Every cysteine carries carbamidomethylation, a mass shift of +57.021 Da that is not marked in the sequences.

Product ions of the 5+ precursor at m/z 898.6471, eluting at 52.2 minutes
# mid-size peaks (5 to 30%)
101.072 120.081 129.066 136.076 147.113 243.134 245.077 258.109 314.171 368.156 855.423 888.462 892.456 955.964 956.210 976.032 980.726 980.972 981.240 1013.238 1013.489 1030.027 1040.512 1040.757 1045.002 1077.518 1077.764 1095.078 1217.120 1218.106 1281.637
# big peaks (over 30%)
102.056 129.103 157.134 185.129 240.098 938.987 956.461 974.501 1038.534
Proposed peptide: ALEQQVEEMRTQLEELEDELQATEDAKLRLEVNMQAMK (probable, 90%)
Calculated mass: 4488.1822 Da
Intensity explained: 63%
Bonds covered: 11 of 37
Species: Homo sapiens
Precursor neutral mass: 4488.199 Da
Stretches of unproven order: A1-L2, Q4-E15, D18-E19, E24-M37
Peaks accounted for: 101.072 = imm(Q); 102.056 = imm(E); 129.103 = y1-H2O; 147.113 = y1; 157.134 = a2; 185.129 = b2; 240.098 = int EQ-H2O; 243.134 = int LE; 245.077 = int ED; 258.109 = int EQ; 314.171 = b3; 888.462 = y15++; 892.456 = y23+++; 938.987 = y16++; 955.964 = b16-NH3++; 974.501 = y17++; 1030.027 = y18-NH3++; 1038.534 = y18++; 1095.078 = y19++; 1217.120 = y21++; 1281.637 = y22++

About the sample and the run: The sample comes from Homo sapiens. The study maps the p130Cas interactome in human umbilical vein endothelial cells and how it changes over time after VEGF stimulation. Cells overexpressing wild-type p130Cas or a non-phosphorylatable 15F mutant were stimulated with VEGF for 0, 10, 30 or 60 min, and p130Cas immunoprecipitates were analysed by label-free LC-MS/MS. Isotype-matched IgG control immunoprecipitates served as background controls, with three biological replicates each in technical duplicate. Experimental condition: strain: HUVEC; material: endothelial cell lysate immunoprecipitate; treatment: untreated; time: 0 min; method: nanoLC-MS/MS Q Exactive, label-free DDA. The proteins were cleaved with trypsin. How were the ions fragmented? By HCD.